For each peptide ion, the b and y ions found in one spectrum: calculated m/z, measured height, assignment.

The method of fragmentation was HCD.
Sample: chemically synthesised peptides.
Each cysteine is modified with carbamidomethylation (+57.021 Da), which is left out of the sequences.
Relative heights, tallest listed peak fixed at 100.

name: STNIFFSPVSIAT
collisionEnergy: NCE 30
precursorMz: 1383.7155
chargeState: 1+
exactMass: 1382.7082
mass: [189.087, 191.103, 303.130, 391.219, 416.214, 563.282, 587.340, 674.372, 710.351, 797.383, 894.436, 993.504]
intensity: [4, 12, 78, 12, 96, 47, 100, 33, 49, 55, 6, 13]
ann: ["b2", "y2", "b3", "y4", "b4", "b5", "y6", "y7", "b6", "b7", "b8", "b9"]

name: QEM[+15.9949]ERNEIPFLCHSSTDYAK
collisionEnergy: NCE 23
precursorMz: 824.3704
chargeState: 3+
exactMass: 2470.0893
mass: [147.113, 381.213, 454.709, 467.190, 523.732, 534.724, 572.259, 591.266, 702.335, 713.327, 769.869, 771.352, 782.350, 850.880, 894.396, 908.411, 933.373, 1045.949, 1046.457, 1068.442, 1127.481, 1162.999, 1425.647]
intensity: [8, 29, 6, 6, 30, 6, 5, 6, 8, 100, 7, 8, 6, 9, 7, 21, 6, 24, 78, 17, 9, 18, 17]
ann: ["y1", "y3", "y8^2+", "b7^2+", "b8^2+", "y9^2+", "b9^2+", "y10^2+", "b11^2+", "y12^2+", "y13^2+", "y7", "b12^2+", "b13^2+", "b14^2+", "y8", "b7", "b17^2+", "b8", "y9", "b18^2+", "b19^2+", "y12"]

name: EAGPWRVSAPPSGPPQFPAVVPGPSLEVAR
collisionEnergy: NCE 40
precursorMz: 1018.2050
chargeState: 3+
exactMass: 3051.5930
mass: [175.119, 201.087, 246.156, 258.108, 345.224, 386.222, 463.259, 474.267, 526.270, 587.351, 646.823, 674.383, 695.349, 697.342, 771.436, 796.410, 828.457, 880.988, 883.442, 909.499, 925.510, 954.479, 1024.579, 1050.068, 1051.532, 1064.552, 1123.647, 1194.684, 1235.617, 1291.737, 1389.691, 1438.805, 1566.864, 1614.802, 1663.917]
intensity: [18, 1, 3, 1, 11, 4, 6, 4, 4, 4, 2, 4, 4, 10, 8, 3, 13, 3, 11, 10, 100, 38, 21, 2, 6, 2, 9, 6, 8, 69, 2, 8, 2, 3, 5]
ann: ["y1", "b2", "y2", "b3", "y3", "y7^2+", "y9^2+", "y4", "b10^2+", "y5", "b13^2+", "y6", "b14^2+", "b6", "y7", "b7", "y8", "y17^2+", "b8", "y18^2+", "y9", "b9", "y10", "y21^2+", "b10", "b21^2+", "y11", "y12", "b12", "y13", "b14", "y14", "y15", "b16", "y16"]

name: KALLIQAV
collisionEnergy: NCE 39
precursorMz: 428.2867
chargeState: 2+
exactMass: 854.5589
mass: [118.086, 189.123, 200.139, 270.199, 313.223, 317.182, 334.229, 426.307, 539.392, 667.450, 738.487]
intensity: [65, 38, 6, 1, 26, 2, 1, 100, 47, 8, 1]
ann: ["y1", "y2", "b2", "b5^2+", "b3", "y3", "b6^2+", "b4", "b5", "b6", "b7"]

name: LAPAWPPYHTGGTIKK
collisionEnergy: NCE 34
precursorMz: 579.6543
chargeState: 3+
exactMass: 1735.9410
mass: [147.113, 185.128, 275.208, 282.181, 353.218, 388.292, 421.248, 502.780, 539.298, 546.361, 551.306, 599.833, 603.382, 692.872, 704.430, 728.391, 776.917, 841.489, 896.466, 1004.552, 1101.605, 1198.658]
intensity: [14, 8, 7, 1, 2, 1, 4, 1, 1, 1, 12, 100, 6, 10, 10, 4, 3, 4, 2, 3, 14, 13]
ann: ["y1", "b2", "y2", "b3", "b4", "y3", "y8^2+", "y9^2+", "b5", "y5", "y10^2+", "y11^2+", "y6", "y12^2+", "y7", "y13^2+", "y14^2+", "y8", "b8", "y9", "y10", "y11"]

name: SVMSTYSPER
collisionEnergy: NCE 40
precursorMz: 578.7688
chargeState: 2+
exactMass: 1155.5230
mass: [175.119, 187.108, 318.148, 401.214, 488.246, 651.310, 752.357, 839.389, 970.430]
intensity: [100, 47, 7, 17, 24, 35, 27, 43, 29]
ann: ["y1", "b2", "b3", "y3", "y4", "y5", "y6", "y7", "y8"]